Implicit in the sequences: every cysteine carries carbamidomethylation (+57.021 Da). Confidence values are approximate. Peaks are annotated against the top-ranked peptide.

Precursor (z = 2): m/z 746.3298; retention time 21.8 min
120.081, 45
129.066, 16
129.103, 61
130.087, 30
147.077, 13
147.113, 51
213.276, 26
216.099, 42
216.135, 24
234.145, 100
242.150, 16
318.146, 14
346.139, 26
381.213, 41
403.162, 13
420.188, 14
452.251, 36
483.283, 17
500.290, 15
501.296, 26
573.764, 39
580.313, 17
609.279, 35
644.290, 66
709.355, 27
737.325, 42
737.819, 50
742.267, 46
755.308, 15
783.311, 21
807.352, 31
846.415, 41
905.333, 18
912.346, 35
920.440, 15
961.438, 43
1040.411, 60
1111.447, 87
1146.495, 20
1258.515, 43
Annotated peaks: y1 +K (147.113), y2 +S (234.145), y3 +F (381.213), y4 +A (452.251), y5 +Q (580.313), y6 +E (709.355), y7 +H (846.415), y8 +D (961.438), y10^2 +GQ (573.764), y11^2 +A (609.279), b3 +[Gln->pyro-Glu]-QYA (346.139), b4 +G (403.162), b7 +QDH (783.311), b8 +E (912.346), b9 +Q (1040.411), b10 +A (1111.447), b11 +F (1258.515), y1-18 (129.103), y1-17 (130.087), y2-18 (216.135), a3 (318.146), a7 (755.308), parent-18^2 (737.325), parent-17^2 (737.819), AG internal (129.066), YAGQ internal (420.188), imm F (120.081)
Best candidate: [Gln->pyro-Glu]-QYAGQDHEQAFSK
Confidence in the match: confident
PTMs: cyclisation to pyroglutamate on the N-terminus | Elemental formula: C65H90N18O23 | Theoretical neutral mass: 1490.6426 Da | Share of listed intensity explained: 75% | Protein match: Sigma non-opioid intracellular receptor 1 (sigmar1, Q7ZWG9) | Protein's organism: Danio rerio | Precursor neutral mass: 1490.645 Da

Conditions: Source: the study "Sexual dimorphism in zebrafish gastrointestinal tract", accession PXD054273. Species sampled: Danio rerio. Experimental condition: material: gastrointestinal tract. Enzyme used for proteolysis: trypsin. Peptides were fragmented with HCD and the spectra were recorded on Q Exactive HF.